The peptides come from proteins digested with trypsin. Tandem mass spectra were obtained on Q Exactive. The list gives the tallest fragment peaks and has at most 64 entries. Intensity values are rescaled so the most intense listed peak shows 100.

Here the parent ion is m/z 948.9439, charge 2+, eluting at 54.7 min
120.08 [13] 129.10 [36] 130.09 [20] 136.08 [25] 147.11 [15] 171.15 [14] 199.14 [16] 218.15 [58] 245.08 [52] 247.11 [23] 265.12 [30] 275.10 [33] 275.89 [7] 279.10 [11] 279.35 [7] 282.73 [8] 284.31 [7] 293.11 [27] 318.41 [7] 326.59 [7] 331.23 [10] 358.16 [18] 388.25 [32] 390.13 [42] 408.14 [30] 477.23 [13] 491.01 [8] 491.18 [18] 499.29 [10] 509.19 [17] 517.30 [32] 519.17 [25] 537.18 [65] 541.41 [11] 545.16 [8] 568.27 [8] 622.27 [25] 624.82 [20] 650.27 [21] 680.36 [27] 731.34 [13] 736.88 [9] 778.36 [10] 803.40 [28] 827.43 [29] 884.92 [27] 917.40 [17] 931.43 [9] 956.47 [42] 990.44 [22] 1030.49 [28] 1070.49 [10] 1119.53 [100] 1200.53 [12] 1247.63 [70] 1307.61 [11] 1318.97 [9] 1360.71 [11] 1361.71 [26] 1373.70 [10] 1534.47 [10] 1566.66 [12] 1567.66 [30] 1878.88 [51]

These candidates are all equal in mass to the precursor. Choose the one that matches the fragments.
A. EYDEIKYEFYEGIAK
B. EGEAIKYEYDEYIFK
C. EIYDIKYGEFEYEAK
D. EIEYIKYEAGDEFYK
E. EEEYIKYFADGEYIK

Selected: A, EYDEIKYEFYEGIAK.

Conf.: 90%
Identified fragments: {"147.11": "y1", "218.15": "y2", "331.23": "y3", "388.25": "y4", "517.30": "y5", "680.36": "y6", "827.43": "y7", "956.47": "y8", "1119.53": "y9", "1247.63": "y10", "1360.71": "y11", "293.11": "b2", "408.14": "b3", "537.18": "b4", "650.27": "b5", "778.36": "b6", "1566.66": "b12", "129.10": "y1-18", "130.09": "y1-17", "499.29": "y5-18", "275.10": "b2-18", "390.13": "b3-18", "519.17": "b4-18", "265.12": "a2", "509.19": "a4", "622.27": "a5", "245.08": "int. DE", "279.10": "int. YD", "358.16": "int. DEI", "120.08": "Imm-F", "136.08": "Imm-Y"}